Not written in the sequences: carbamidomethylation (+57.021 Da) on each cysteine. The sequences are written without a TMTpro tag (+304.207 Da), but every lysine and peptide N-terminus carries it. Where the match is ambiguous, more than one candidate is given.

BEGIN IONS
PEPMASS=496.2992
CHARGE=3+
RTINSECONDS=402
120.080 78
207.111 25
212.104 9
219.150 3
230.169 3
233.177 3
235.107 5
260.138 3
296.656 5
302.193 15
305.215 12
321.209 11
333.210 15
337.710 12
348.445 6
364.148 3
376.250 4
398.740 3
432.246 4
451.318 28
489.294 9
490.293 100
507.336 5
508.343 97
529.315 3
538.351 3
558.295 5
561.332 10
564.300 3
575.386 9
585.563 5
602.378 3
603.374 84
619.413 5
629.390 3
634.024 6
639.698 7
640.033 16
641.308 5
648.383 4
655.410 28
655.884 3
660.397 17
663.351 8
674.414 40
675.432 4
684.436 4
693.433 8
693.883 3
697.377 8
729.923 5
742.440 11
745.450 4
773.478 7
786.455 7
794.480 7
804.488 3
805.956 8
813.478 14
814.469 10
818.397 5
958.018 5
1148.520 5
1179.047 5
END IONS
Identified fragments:
b_2 490.293
y_2 508.343
b_3 603.374
immonium F 120.080
b_4 674.414
y_1 451.318
y_3 655.410
internal-SF-CO 207.111
y_5 813.478
whole tag 305.215
y_4 742.440
b_6-H2O 814.469
a_3 575.386
internal-SF 235.107
b_5 745.450
b_1 376.250
Proposed peptide: ANLAASFGK - almost certain
Mods: only the fixed ones; Elemental formula: C55[13C]14H113N13[15N]4O18; Precursor mass error: -2.9 ppm; Explained intensity: 65%; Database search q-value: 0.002; Protein: Dihydrolipoyl dehydrogenase, mitochondrial (DLD, P09622); Protein's organism: Homo sapiens

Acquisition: The material is from Homo sapiens. Experimental condition: run type: fraction series; material: spinal cord tissue; extract: high-pH reversed-phase peptide fraction; fraction: 24. Cleavage enzyme: trypsin. Tandem mass spectra were obtained on Orbitrap Astral by means of HCD fragmentation.